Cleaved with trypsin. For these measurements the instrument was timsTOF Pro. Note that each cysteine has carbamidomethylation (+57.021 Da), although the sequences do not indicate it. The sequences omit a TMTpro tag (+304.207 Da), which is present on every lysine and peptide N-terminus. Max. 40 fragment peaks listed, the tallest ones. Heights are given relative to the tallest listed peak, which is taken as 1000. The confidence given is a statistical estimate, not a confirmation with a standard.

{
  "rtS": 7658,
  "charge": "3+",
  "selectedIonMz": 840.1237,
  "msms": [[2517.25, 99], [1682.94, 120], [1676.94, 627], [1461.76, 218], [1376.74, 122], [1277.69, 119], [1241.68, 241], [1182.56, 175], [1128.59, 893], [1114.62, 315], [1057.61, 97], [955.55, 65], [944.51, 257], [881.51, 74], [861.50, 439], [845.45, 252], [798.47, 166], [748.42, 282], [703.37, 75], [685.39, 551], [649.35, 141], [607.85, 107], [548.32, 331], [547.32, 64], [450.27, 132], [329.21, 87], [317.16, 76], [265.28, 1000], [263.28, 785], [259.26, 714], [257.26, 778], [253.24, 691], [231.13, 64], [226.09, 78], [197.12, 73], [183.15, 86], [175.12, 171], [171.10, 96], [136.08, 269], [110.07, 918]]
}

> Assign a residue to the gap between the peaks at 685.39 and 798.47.
For a gap of 113.08, the match is leucine or isoleucine (L/I), with residue mass 113.08.

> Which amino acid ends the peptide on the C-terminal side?
It is arginine (R).

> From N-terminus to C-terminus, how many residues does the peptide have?
The peptide is 21 residues long.

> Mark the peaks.
y1 +R = 175.12 | y7 = 845.45 | y8 +V = 944.51 | y9 +I = 1057.61 | y10 +G = 1114.62 | y11 +Y = 1277.69 | b4 = 685.39 | b5 +I = 798.47 | b6++ +T = 450.27 | b9 +GGD = 1128.59 | b10 +I = 1241.68 | b12 +YG = 1461.76 | b6-H2O = 881.51 | H immonium = 110.07 | Y immonium = 136.08

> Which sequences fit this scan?
1. VGSHITGGDIYGIVNENSLIR 0.99
Probably co-isolated: AGDTVIPLYVPQCGECK (3+, m/z 839.11): b4 = 649.35 | b5 = 748.42 | b6 = 861.50 | y7 = 1182.56